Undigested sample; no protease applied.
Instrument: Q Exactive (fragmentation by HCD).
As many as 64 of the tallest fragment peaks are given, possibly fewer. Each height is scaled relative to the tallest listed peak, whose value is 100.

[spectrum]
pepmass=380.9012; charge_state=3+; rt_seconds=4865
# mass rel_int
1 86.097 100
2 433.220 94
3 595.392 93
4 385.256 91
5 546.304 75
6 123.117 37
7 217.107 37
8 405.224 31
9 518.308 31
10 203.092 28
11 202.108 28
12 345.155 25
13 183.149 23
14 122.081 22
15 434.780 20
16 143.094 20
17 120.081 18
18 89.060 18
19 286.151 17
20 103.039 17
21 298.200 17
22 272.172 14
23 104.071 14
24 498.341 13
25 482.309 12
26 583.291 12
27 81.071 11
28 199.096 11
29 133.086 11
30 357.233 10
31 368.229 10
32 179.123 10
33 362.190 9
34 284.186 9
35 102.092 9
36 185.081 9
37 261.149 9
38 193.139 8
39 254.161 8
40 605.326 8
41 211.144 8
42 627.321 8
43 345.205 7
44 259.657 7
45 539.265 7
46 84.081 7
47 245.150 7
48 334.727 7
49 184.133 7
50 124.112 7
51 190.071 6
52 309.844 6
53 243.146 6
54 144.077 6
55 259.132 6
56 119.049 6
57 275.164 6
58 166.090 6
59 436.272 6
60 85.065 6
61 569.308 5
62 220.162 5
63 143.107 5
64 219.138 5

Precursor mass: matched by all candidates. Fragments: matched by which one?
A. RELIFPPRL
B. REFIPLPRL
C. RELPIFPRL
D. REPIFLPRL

B
The matched b and y ions number 3 for A, 7 for B, 2 for C and 3 for D.

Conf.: 0.99
Interpreted peaks:
L/I immonium: 86.097
F immonium: 120.081
internal IP-28: 183.149
internal IP: 211.144
internal PR: 254.161
b2: 286.151
y5^2+: 298.200
y3-17: 368.229
y3: 385.256
a3: 405.224
b3: 433.220
y4: 498.341
a4: 518.308
b4: 546.304
y5: 595.392